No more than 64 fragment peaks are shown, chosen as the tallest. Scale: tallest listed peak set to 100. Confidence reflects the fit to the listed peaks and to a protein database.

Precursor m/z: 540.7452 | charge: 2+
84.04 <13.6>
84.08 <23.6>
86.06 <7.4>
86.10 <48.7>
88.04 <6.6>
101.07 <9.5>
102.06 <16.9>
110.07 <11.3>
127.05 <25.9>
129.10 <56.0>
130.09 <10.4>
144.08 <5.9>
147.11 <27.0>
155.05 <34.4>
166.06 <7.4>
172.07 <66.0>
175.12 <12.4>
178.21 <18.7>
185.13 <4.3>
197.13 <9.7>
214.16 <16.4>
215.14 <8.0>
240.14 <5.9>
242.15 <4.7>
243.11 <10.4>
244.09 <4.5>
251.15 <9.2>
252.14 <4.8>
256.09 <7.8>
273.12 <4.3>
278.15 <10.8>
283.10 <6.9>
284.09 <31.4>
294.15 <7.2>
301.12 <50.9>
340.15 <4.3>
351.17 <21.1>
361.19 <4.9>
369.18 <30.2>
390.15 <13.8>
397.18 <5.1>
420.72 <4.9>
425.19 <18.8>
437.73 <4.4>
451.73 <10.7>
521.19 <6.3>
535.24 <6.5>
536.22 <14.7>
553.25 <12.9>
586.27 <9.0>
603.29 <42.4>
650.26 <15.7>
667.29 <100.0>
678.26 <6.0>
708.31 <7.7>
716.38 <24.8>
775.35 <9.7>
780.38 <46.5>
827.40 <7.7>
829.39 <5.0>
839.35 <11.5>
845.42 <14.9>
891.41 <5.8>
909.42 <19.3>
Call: GNEINQM(ox)MK [50%]; GNEINQMM(ox)K [45%]
Fragment matches (best match): 84.04: E-H2O immonium, 84.08: K-NH3 immonium, 86.10: L/I immonium, 101.07: Q immonium, 102.06: E immonium, 129.10: y1-H2O, 130.09: y1-NH3, 144.08: a2, 147.11: y1, 155.05: b2-NH3, 172.07: b2, 243.11: int. NQ, 244.09: int. NE, 273.12: a3, 278.15: y2, 283.10: b3-H2O, 284.09: b3-NH3, 301.12: b3, 361.19: y3-CH4SO, 390.15: int. NQM(ox), 397.18: b4-NH3, 425.19: y3, 521.19: int. NQM(ox)M, 535.24: y4-H2O, 536.22: y4-NH3, 553.25: y4, 603.29: y5-CH4SO, 650.26: y5-NH3, 667.29: y5, 716.38: y6-CH4SO, 780.38: y6, 845.42: y7-CH4SO, 891.41: y7-H2O, 909.42: y7

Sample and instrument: The sample derives from Borreliella burgdorferi. Sample conditions: run type: fraction series; strain: B31-5A4; extract: total proteome, high pH reversed-phase fractionation; fraction: fraction 11.